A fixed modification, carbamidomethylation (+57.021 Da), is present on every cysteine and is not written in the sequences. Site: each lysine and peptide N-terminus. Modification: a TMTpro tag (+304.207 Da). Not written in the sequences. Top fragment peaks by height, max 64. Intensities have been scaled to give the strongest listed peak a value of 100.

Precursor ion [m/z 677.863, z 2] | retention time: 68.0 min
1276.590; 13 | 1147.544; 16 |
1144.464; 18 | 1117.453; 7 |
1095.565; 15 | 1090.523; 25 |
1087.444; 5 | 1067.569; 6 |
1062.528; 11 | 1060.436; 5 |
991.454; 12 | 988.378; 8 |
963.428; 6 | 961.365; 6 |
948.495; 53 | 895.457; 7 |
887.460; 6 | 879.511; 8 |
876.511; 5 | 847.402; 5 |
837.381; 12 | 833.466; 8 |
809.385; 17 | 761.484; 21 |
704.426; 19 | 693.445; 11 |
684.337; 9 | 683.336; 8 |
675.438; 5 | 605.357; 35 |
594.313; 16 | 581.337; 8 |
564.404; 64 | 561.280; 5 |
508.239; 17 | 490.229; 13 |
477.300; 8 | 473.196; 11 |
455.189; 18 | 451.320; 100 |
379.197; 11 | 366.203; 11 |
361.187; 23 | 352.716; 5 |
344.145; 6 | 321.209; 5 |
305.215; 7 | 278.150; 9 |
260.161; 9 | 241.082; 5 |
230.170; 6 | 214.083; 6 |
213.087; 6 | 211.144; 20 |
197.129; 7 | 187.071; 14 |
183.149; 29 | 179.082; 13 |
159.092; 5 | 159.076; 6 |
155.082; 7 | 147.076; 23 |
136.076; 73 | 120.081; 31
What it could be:
- TAQVEDFLQ	confident
PTMs: only the fixed ones; Calculated monoisotopic mass: 1353.7101 Da; Protein match: GTPase-activating protein and VPS9 domain-containing protein 1 (Gapvd1, Q6PAR5); Specificity: one end was not made by the enzyme; Stretches of unproven order: T1-A2
Interpreted peaks:
- 948.495: b6+
- 605.357: b3+
- 120.081: imm. F
- 147.076: y1+
- 704.426: b4+
- 1095.565: b7+
- 260.161: y2+
- 833.466: b5+
- 477.300: b2+
- 305.215: tag ion
- 344.145: internal VED
- 1067.569: a7+

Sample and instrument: This sample is of Mus musculus origin. The sample: extract: streptavidin-enriched biotinylated proteins; fraction: fraction 3. Cleaved with trypsin. Fragmentation used: HCD.